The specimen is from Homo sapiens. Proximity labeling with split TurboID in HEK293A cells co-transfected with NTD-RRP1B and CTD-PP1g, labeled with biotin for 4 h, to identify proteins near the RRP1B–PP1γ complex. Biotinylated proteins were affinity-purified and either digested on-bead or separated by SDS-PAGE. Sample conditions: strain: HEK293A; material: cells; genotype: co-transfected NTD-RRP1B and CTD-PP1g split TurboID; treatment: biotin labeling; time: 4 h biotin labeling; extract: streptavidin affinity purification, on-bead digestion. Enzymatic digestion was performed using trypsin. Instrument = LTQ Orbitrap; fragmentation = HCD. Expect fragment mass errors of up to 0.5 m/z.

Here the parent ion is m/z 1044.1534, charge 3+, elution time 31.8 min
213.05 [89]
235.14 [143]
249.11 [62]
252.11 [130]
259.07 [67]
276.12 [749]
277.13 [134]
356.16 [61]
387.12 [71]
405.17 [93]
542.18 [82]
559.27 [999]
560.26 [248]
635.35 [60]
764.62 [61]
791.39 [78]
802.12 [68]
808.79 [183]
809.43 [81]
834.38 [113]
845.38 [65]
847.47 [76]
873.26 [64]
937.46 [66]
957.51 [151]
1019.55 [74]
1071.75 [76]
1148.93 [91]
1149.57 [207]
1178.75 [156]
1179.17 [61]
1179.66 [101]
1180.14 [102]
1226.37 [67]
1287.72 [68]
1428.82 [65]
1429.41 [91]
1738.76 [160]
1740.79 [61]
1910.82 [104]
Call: KFEEEGNPYYSSARVWDDGIIDPADTR
Assignment confidence: toss-up, 60%
Also possible: none of these, toss-up, 40%
Peak annotations: 276.12 (y2 or b2), 387.12 (b3-H2O), 405.17 (b3), 542.18 (y5-NH3), 559.27 (y5), 560.26 (y5 M+1), 635.35 (a5), 834.38 (b7), 937.46 (y17++), 957.51 (y9), 1148.93 (y20++), 1740.79 (b15-NH3)